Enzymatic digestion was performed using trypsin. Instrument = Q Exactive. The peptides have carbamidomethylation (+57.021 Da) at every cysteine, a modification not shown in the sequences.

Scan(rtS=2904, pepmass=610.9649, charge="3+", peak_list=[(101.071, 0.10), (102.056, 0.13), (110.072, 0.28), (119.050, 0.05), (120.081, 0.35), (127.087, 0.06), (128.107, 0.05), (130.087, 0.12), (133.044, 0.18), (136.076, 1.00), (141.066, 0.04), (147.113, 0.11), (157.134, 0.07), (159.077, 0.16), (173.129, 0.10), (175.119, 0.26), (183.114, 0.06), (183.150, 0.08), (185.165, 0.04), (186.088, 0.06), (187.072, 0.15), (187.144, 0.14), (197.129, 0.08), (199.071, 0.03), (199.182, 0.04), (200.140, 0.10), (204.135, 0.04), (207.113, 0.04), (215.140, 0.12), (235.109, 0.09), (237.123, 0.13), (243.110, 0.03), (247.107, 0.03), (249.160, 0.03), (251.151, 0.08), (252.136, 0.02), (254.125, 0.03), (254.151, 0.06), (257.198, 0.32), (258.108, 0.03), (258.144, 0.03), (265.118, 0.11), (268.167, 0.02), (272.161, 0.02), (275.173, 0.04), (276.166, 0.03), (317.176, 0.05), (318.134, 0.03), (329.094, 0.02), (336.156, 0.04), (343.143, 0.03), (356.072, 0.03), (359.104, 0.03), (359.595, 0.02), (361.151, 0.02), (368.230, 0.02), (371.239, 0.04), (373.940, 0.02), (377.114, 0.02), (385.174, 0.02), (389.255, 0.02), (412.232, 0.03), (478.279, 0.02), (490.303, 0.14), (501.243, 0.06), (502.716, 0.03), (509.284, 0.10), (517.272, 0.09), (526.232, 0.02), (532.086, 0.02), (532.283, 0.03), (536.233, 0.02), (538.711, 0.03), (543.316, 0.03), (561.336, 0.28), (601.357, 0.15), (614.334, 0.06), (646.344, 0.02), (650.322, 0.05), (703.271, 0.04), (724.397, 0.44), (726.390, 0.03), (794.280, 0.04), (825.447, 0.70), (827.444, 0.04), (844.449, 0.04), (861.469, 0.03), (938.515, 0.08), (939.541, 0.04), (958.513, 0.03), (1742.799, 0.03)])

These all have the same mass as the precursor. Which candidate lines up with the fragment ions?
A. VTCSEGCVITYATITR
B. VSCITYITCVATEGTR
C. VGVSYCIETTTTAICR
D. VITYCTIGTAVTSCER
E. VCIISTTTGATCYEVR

A, namely VTCSEGCVITYATITR. Matched ions (b and y): 9 for A, 2 for B, 1 for C, 1 for D and 1 for E.

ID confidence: firm
Peak annotations:
* 136.076 = immonium Y
* 825.447 = y7
* 724.397 = y6
* 561.336 = y5
* 175.119 = y1
* 133.044 = immonium C(cam)
* 490.303 = y4
* 102.056 = immonium E
* 173.129 = a2
* 183.114 = b2-H2O
* 336.156 = int. TYA
* 794.280 = b7
* 371.239 = y3-H2O
* 543.316 = y5-H2O
* 359.104 = int. CSE-H2O
* 343.143 = b3-H2O
* 276.166 = y2
* 361.151 = b3
* 389.255 = y3
* 377.114 = int. CSE